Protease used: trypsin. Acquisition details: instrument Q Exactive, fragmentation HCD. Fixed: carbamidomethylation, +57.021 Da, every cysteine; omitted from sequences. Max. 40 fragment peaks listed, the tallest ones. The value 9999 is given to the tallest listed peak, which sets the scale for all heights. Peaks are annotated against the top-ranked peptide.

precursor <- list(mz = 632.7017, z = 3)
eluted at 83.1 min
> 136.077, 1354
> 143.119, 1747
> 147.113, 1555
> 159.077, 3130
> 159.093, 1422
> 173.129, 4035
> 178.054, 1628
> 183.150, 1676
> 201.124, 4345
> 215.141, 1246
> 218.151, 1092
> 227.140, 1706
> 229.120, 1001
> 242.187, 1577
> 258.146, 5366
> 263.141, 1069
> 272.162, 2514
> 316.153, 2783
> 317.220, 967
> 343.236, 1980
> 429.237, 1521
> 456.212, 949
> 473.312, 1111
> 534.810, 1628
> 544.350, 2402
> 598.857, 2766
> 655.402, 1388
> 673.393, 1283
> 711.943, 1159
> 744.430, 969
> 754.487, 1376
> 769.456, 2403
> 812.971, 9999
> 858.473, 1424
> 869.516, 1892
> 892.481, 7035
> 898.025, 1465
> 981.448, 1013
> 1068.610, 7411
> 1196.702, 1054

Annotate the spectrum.
y1 +K = 147.113; y2 +A = 218.151; y3 +V = 317.220; y5 +GV = 473.312; y6 +A = 544.350; y7 +E = 673.393; y8 +A = 744.430; y9 +N = 858.473; y11 +PL = 1068.610; y11++ = 534.810; y12 +K = 1196.702; y12++ = 598.857; y13++ +L = 655.402; y14++ +L = 711.943; y15++ +D = 769.456; y16++ +S = 812.971; y17++ +L = 869.516; y18++ +G = 898.025; b2 +TG = 159.077; b3 +L = 272.162; y2-NH3 = 201.124; b5-H2O = 456.212; int DL = 229.120; int LK = 242.187; int GLS = 258.146; int LSD = 316.153; int LSDL = 429.237

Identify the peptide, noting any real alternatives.
1) TGLSDLLKPLNAEAGVVAK | 99%

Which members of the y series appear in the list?
y1, y2, y3, y5, y6, y7, y8, y9, y11, y12, y13, y14, y15, y16, y17 and y18.

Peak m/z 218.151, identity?
Ion: y2. m/z: 218.151. Corresponds to the last 2 residues (AK), charge 1+.

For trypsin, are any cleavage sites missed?
No, none.

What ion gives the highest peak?
You are looking at y16++ at m/z 812.971, which corresponds to the last 16 residues (SDLLKPLNAEAGVVAK), charge 2+.